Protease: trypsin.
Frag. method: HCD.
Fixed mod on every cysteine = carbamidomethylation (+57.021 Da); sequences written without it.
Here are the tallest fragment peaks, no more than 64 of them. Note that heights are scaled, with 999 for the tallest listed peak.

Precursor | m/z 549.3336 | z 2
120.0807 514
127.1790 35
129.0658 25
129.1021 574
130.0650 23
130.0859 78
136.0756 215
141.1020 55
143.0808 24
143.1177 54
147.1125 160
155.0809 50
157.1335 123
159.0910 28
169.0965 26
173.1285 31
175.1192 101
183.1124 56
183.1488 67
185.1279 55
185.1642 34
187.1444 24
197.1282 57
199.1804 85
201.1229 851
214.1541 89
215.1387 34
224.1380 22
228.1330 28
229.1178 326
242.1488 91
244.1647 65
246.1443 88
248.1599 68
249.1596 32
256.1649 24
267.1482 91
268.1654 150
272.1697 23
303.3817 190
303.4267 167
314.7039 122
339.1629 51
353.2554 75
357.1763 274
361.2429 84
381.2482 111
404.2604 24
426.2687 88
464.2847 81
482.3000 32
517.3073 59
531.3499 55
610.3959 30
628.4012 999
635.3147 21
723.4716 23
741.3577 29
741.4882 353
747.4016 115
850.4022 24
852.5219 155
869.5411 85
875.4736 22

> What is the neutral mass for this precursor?
From (m/z − 1.00728) × 2 we get 1096.653 Da.

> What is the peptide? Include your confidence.
DLQLPGLLTK (99%)

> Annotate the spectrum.
147.1125 -> y_1, 248.1599 -> y_2, 361.2429 -> y_3, 531.3499 -> y_5, 628.4012 -> y_6, 314.7039 -> y_6^2, 741.4882 -> y_7, 869.5411 -> y_8, 229.1178 -> b_2, 357.1763 -> b_3, 129.1021 -> y_1-18, 130.0859 -> y_1-17, 610.3959 -> y_6-18, 723.4716 -> y_7-18, 852.5219 -> y_8-17, 426.2687 -> y_8-18^2, 339.1629 -> b_3-18, 201.1229 -> a_2, 155.0809 -> PG internal, 187.1444 -> LT-28 internal, 197.1282 -> LT-18 internal, 214.1541 -> LQ-28 internal, 215.1387 -> LT internal, 242.1488 -> LQ internal, 268.1654 -> LPG internal, 381.2482 -> LPGL internal, 482.3000 -> PGLLT internal

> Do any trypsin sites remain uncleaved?
No site was missed.

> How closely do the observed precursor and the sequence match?
The calculated m/z is 549.3319, so the error is +3.1 ppm.